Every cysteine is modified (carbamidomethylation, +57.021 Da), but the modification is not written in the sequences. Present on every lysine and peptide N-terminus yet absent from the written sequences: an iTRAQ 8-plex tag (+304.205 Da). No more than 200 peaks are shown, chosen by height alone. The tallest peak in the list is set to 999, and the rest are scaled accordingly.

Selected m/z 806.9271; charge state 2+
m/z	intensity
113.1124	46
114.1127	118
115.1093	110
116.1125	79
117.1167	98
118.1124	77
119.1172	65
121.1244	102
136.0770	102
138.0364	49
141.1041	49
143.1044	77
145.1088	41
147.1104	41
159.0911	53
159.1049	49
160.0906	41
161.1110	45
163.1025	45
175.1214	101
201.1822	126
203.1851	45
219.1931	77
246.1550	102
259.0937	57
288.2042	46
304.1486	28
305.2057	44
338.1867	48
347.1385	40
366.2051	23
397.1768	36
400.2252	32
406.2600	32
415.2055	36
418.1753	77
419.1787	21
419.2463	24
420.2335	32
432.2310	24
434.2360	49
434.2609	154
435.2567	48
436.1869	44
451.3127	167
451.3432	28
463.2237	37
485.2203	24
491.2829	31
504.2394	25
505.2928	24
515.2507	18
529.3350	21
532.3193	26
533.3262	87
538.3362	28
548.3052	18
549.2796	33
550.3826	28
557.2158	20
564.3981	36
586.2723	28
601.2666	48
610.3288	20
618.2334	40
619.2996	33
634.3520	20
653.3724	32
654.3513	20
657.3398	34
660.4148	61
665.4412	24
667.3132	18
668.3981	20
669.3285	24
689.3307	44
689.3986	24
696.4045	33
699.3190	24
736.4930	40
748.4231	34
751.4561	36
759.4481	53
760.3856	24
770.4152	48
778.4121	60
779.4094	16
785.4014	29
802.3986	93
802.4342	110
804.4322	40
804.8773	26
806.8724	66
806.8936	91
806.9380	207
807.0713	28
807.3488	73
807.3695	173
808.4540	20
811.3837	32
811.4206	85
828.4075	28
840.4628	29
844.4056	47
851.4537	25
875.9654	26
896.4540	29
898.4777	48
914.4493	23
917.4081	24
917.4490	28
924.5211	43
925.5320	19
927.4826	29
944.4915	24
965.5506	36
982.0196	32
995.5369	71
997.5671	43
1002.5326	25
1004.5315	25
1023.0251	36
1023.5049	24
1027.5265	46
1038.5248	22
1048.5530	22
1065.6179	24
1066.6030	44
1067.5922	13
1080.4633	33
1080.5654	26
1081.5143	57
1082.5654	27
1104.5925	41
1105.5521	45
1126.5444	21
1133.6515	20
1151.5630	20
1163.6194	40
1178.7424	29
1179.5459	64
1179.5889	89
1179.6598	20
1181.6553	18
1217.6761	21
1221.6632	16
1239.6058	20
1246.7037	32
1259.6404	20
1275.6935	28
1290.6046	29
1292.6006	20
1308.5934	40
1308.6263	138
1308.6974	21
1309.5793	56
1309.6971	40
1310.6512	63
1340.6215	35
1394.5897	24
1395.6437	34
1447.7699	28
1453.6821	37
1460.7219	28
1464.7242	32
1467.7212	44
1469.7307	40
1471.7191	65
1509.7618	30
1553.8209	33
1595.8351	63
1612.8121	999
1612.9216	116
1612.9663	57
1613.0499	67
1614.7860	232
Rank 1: EVYDIAWGEAR
Confidence: secure, 99%
Elemental formula: C66[13C]7H109N18[15N]O22
Precursor error: +12.2 ppm
Explained intensity: 21%
Bond coverage: 9 of 10
Neutral mass: 1611.840 Da
Residues the ladder does not order: G8-E9
Matched peaks: 434.2609 (b1); 114.1127 (reporter ion); 115.1093 (reporter ion); 802.4342 (y7); 246.1550 (y2); 136.0770 (Y immonium); 175.1214 (y1); 117.1167 (reporter ion); 1179.5889 (y10); 533.3262 (b2); 811.4206 (b4); 116.1125 (reporter ion); 118.1124 (reporter ion); 995.5369 (b6); 119.1172 (reporter ion); 159.0911 (W immonium); 601.2666 (y5-NH3); 113.1124 (reporter ion); 689.3307 (y6); 924.5211 (b5); 1163.6194 (b7-H2O); 696.4045 (b3); 406.2600 (a1); 785.4014 (y7-NH3); 917.4490 (y8); 432.2310 (y4); 668.3981 (a3); 925.5320 (b5 isotope)

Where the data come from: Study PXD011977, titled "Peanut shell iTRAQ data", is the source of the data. The sample was sourced from Arachis hypogaea. Sample conditions: run type: fraction series; material: shell; extract: high-pH reversed-phase peptide fraction; itraq channels: mixed treatment conditions. The protease used was trypsin. These spectra were measured on TripleTOF 5600.